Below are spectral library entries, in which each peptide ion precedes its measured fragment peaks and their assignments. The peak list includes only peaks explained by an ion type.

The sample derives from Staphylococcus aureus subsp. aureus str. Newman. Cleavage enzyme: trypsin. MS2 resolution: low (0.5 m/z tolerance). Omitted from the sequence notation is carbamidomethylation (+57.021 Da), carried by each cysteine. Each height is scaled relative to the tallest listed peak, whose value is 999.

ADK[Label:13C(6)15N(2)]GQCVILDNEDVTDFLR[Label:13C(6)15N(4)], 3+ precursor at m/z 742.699
298.3; 50 = y2
381.0; 50 = y6(2+)
384.4; 54 = b7(2+)
440.8; 117 = b8(2+)
445.2; 175 = y3
497.2; 65 = b9(2+)
508.4; 98 = b5
554.9; 158 = b10(2+)
559.7; 128 = y9(2+)
560.3; 268 = y4
611.8; 115 = b11(2+)
617.5; 89 = y10(2+)
661.4; 999 = y5
662.6; 148 = y5 13C
673.8; 363 = y11(2+)
676.4; 594 = b12(2+)
730.3; 279 = y12(2+)
760.5; 382 = y6
767.4; 448 = b7
783.6; 101 = b14(2+)
859.9; 95 = y14(2+)
875.6; 848 = y7
876.6; 165 = y7 13C
880.5; 720 = b8
975.5; 192 = b9-H2O
993.5; 241 = b9
1004.6; 275 = y8
1005.7; 103 = y8 13C
1021.7; 151 = b18(2+)
1101.7; 47 = y9-NH3
1108.7; 172 = b10
1109.7; 55 = b10 13C
1118.7; 162 = y9
1216.7; 48 = y10-NH3
1233.6; 198 = y10
1234.4; 73 = y10 13C
1346.8; 132 = y11
1347.8; 49 = y11 13C
Probability: 0.99

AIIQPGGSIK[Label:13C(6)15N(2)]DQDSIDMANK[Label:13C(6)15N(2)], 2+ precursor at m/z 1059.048
471.3; 122 = y4
586.4; 68 = y5
741.2; 48 = y13(2+)
786.6; 224 = y7
798.2; 78 = y15(2+)
846.6; 999 = y16(2+)
910.7; 171 = y17(2+)
967.2; 319 = y18(2+)
1012.7; 119 = y9-NH3
1029.7; 81 = y9
1088.8; 54 = b11
1144.7; 161 = y10
1263.7; 42 = y11-NH3
1280.7; 195 = y11
1331.9; 302 = b13
1332.9; 73 = b13 13C
1393.9; 88 = y12
1480.9; 39 = y13
1532.1; 47 = b15
1537.9; 143 = y14
1595.0; 92 = y15
1647.0; 213 = b16
1648.0; 46 = b16 13C
1674.0; 93 = y16-H2O
1675.0; 109 = y16-NH3
1691.9; 474 = y16
1693.0; 120 = y16 13C
1821.0; 36 = a18
1849.2; 65 = b18
Probability: 0.99